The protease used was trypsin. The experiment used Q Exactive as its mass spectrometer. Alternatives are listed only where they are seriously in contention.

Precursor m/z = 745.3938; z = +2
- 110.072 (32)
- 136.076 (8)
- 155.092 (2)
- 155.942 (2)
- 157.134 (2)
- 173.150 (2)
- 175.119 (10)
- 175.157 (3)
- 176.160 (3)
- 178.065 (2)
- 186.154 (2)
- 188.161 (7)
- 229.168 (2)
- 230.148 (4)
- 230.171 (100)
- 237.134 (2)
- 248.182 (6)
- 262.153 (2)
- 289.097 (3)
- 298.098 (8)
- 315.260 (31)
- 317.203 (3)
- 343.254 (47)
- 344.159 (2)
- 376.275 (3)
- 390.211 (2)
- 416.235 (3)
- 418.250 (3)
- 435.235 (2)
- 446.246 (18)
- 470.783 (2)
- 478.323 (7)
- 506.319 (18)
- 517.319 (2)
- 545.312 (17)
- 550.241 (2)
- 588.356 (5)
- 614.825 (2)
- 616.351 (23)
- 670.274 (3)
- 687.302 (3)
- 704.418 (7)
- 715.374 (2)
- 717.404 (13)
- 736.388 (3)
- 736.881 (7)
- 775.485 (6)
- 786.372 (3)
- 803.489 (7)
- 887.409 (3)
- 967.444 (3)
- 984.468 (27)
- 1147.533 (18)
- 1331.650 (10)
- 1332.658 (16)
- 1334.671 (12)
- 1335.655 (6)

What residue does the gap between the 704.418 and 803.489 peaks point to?
For a gap of 99.071, the match is valine (V), with residue mass 99.068.

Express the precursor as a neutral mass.
A neutral mass of 1488.773 Da follows from (m/z − 1.00728) × 2.

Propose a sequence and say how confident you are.
  (+229.16)-IYPTVHC(+57.02)QSR (0.99)

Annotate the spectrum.
110.072 is immonium H | 136.076 is immonium Y | 175.119 is y1 | 230.171 is whole tag | 237.134 is VH internal | 262.153 is y2 | 289.097 is C(+57.02)Q internal | 298.098 is HC(+57.02) internal | 315.260 is a1 | 343.254 is b1 | 344.159 is y5++ | 390.211 is y3 | 435.235 is PTVH internal | 470.783 is b6++ | 478.323 is a2 | 506.319 is b2 | 550.241 is y4 | 614.825 is b8++ | 670.274 is y5-NH3 | 687.302 is y5 | 704.418 is b4 | 736.388 is parent-H2O++ | 736.881 is parent-NH3++ | 786.372 is y6 | 803.489 is b5 | 887.409 is y7 | 967.444 is y8-NH3 | 984.468 is y8 | 1147.533 is y9

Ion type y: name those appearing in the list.
y1, y2, y3, y4, y5, y6, y7, y8 and y9.